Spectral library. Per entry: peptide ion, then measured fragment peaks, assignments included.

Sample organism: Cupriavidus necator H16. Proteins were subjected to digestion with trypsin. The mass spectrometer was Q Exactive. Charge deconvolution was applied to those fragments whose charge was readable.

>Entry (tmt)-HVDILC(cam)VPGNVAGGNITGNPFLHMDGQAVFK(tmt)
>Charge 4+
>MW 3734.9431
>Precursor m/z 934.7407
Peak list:
110.072 5 imm H;
120.082 5 imm F;
133.044 8 imm C(cam);
155.083 10 int. PG;
230.172 17 cleaved tag;
269.127 22 int. PGN;
340.201 9;
367.231 7 b1;
368.195 12 int. VPGN;
376.278 14 y1;
490.257 5;
523.348 16 y2;
581.328 42 b3;
622.415 6 y3;
666.419 8 a4;
693.455 5 y4;
694.412 33 b4;
807.497 25 b5;
876.519 37;
878.531 12 y6;
939.533 5 a6;
967.529 28 b6;
975.592 5;
981.515 5;
993.561 9 y7;
1038.603 5 a7;
1066.597 21 b7;
1124.600 10 y8;
1261.660 18 y9;
1618.868 15 b14;
1714.920 7;
1826.009 5;
1870.037 100;
1890.982 6 y15;
2232.156 8 y19;
2286.157 6 y20-NH3;
2303.196 9 y20;
2672.393 5;
2715.418 6;
2804.511 16
END
Probability: 0.99

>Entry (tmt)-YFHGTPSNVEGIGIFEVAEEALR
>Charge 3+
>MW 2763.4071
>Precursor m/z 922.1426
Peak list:
110.072 22 imm H;
120.082 23 imm F;
136.077 18 imm Y;
175.120 32 y1;
230.172 25 cleaved tag;
299.137 25 int. PSN;
359.243 15 y3;
376.278 15;
393.236 11 b1;
488.285 13 y4;
540.306 28 b2;
649.369 13 a3;
677.365 37 b3;
688.364 28 y6;
734.385 33 b4;
787.434 24 y7;
791.406 29 y22+++;
807.439 19 y15-H2O++;
817.423 20 b5-H2O;
835.435 100 b5;
916.477 22 y8;
1001.510 11 b7-H2O;
1019.522 12 b7;
1063.545 62 y9;
1087.553 14;
1097.540 13;
1105.570 16 a8;
1115.553 50 b8-H2O;
1133.562 78 b8;
1176.628 16 y10;
1187.612 11;
1204.640 21 a9;
1232.636 49 b9;
1233.651 73 y11;
1361.675 27 b10;
1400.683 14 b11-H2O;
1403.759 29 y13;
1418.697 42 b11;
1532.796 25 y14;
1588.802 14 b13
END
Probability: 0.99

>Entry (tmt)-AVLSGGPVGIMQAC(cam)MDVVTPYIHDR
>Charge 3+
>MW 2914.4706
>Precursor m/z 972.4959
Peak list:
101.072 10 imm Q;
104.054 14 imm M;
110.072 11 imm H;
120.082 14;
136.077 15 imm Y;
143.119 14;
167.094 23;
169.135 18;
175.120 36 y1;
230.172 38 cleaved tag;
260.108 19 int. MQ;
301.209 10 b1;
376.277 16;
400.279 16 b2;
406.252 14;
427.207 12 y3;
513.363 12 b3;
600.395 10 b4;
615.368 12;
703.422 28;
714.437 80 b6;
800.409 36 y6;
809.451 57;
882.567 32 a8;
901.456 26 y7;
908.519 28;
910.559 48 b8;
967.583 100 b9;
979.559 44;
1000.523 24 y8;
1080.669 53 b10;
1092.643 15;
1099.588 16 y9;
1211.698 18 b11;
1214.624 24 y10;
1345.654 13 y11;
1494.655 18;
1505.700 14 y12;
1506.681 10;
1576.707 11
END
Probability: 0.99

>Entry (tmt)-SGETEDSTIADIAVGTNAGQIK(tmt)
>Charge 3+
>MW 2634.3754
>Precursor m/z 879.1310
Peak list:
186.088 6 int. NA;
230.172 43 cleaved tag;
300.157 20 int. IAD;
329.242 10;
344.159 7 int. GTNA;
376.278 86 y1;
489.362 43 y2;
503.268 14 b3;
572.326 18;
588.322 7;
604.316 11 b4;
617.421 12 y3;
674.442 46 y4;
715.350 9 b5-H2O;
733.359 25 b5;
745.480 27 y5;
830.378 7 b6-H2O;
848.386 40 b6;
859.523 19 y6;
917.409 23 b7-H2O;
935.419 21 b7;
960.570 15 y7;
992.441 6;
1000.447 48;
1000.570 9 y8-NH3;
1017.591 52 y8;
1018.457 100 b8-H2O;
1036.467 57 b8;
1085.535 7;
1098.641 6 y9-H2O;
1116.661 19 y9;
1131.542 55 b9-H2O;
1149.551 25 b9;
1169.704 11;
1187.698 12 y10;
1220.589 22 b10;
1335.615 70 b11;
1448.699 11 b12;
1519.735 9 b13;
1739.014 18
END
Probability: 0.99